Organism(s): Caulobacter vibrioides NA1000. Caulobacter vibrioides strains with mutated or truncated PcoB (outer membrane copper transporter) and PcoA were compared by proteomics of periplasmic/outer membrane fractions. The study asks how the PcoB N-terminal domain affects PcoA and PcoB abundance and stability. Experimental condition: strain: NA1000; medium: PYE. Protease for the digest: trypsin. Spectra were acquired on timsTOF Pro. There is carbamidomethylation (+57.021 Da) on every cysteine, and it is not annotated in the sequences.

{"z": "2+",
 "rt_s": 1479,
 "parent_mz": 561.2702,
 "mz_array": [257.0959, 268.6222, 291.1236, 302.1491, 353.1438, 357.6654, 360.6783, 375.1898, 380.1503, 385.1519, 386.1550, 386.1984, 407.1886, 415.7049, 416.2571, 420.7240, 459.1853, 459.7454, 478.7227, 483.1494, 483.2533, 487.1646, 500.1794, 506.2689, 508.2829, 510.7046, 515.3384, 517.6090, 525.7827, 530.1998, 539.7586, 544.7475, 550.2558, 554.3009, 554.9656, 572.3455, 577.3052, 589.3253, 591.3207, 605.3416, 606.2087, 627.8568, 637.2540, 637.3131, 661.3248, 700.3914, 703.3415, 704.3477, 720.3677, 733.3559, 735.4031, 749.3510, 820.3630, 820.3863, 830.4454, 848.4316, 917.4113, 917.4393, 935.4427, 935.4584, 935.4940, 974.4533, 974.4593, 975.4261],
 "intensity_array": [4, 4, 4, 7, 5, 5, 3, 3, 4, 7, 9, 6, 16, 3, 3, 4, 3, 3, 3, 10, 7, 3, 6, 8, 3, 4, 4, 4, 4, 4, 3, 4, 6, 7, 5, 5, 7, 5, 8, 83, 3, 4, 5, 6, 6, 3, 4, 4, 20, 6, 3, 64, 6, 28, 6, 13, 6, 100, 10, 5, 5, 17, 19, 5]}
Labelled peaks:
b3-NH3 385.15
b4-NH3 500.18
y4 508.28
y5 605.34
y6-NH3 703.34
y6 720.37
y7 848.43
y8-H2O 917.44
y8 935.46
Assignment: WSQDPGIYR
Confidence: very strong
Modifications: none
Molecular formula: C51H72N14O15
Theoretical neutral mass: 1120.5302 Da
Intensity explained: 38%
Cleavages seen: 5 of 8
From protein: TolB protein (CCNA_00115, A0A0H3C2S9)
Location: 496-504
Observed mass: 1120.526 Da